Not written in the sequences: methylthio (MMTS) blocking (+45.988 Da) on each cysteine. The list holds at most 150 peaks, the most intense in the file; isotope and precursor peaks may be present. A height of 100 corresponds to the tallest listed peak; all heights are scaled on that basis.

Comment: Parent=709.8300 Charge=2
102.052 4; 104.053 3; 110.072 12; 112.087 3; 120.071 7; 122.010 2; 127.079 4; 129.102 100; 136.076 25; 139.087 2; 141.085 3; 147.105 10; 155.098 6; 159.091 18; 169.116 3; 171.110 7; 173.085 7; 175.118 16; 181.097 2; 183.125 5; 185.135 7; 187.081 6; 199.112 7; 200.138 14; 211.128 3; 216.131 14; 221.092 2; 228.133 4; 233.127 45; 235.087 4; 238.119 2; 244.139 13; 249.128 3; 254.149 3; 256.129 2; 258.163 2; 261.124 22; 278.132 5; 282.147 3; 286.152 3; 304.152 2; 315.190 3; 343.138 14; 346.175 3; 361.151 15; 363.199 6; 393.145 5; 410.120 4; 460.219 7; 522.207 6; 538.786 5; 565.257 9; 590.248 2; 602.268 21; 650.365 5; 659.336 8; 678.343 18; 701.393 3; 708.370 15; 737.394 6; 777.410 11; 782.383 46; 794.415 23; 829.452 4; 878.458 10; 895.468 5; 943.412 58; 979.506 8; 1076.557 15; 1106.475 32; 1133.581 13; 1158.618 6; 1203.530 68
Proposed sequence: SKPYCGSSLFQR, very high, 99%
Modifications: only the fixed ones
Chemical formula: C61H95N17O18S2
Intensity explained: 32%
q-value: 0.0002
Protein: Uncharacterized protein (LOC769729, A0A8V0XN83)
Species: Gallus gallus
Precursor neutral mass: 1417.645 Da
Order not shown by the fragments: S1-K2, S8-Q11
Fragment ions: 175.12 (y1) | 650.37 (y5) | 737.39 (y6) | 794.42 (y7) | 943.41 (y8) | 1106.48 (y9) | 1203.53 (y10) | 602.27 (y10++) | 216.13 (b2) | 286.15 (y2-NH3) | 410.12 (int(PYC)) | 112.09 (Imm-R-NH3) | 136.08 (Imm-Y)
Likely co-fragmented peptide: GDIGPTTVLSDSTR (2+, m/z 709.86): 363.20 (y3) | 565.26 (y5) | 678.34 (y6) | 777.41 (y7) | 878.46 (y8) | 979.51 (y9) | 1076.56 (y10) | 1133.58 (y11)

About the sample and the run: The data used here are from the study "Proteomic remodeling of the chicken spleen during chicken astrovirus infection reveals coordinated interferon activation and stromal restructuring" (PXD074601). The sample was sourced from Gallus gallus. Sample details: strain: specific-pathogen-free White Leghorn; material: spleen; time: 4 days post-infection. Proteolysis was carried out with trypsin. The peptides were measured on Q Exactive.